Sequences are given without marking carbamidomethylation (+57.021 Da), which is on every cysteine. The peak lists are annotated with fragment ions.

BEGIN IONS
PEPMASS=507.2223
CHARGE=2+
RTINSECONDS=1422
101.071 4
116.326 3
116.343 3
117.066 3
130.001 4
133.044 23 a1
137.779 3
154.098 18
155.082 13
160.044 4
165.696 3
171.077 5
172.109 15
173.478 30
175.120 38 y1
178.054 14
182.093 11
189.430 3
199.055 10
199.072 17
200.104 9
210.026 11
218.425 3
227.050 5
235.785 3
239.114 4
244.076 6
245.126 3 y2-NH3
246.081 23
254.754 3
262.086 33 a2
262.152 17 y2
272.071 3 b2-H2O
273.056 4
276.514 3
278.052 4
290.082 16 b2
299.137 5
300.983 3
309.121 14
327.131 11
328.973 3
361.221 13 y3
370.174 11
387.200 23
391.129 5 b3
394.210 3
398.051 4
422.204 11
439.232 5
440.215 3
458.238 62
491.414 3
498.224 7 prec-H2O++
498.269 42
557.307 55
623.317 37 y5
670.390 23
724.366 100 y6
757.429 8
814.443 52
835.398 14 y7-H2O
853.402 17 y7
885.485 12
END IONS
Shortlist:
#1 CETDFVSR (confidence 0.99)
Elemental formula: C41H64N12O16S
Calculated mass: 1012.4284 Da
Explained intensity: 35%
Cleavages seen: 6 of 7
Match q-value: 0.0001
From protein: Elongation factor Ts (tsf, Q72DQ6)
Residues: 79-86
Organism: Nitratidesulfovibrio vulgaris

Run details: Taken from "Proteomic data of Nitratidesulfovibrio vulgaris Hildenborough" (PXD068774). In terms of species, the sample is from Nitratidesulfovibrio vulgaris str. Hildenborough. Recorded for this sample: strain: Hildenborough DSM 644; material: whole cell pellet; treatment: no sulfamethoxazole; dose: 0 µM; medium: hydrogen, acetate, sulfate; time: day 31, late stationary phase; extract: tryptic digest of crude extract. Protease for the digest: trypsin. Precursors were fragmented using HCD; instrument: Orbitrap Fusion.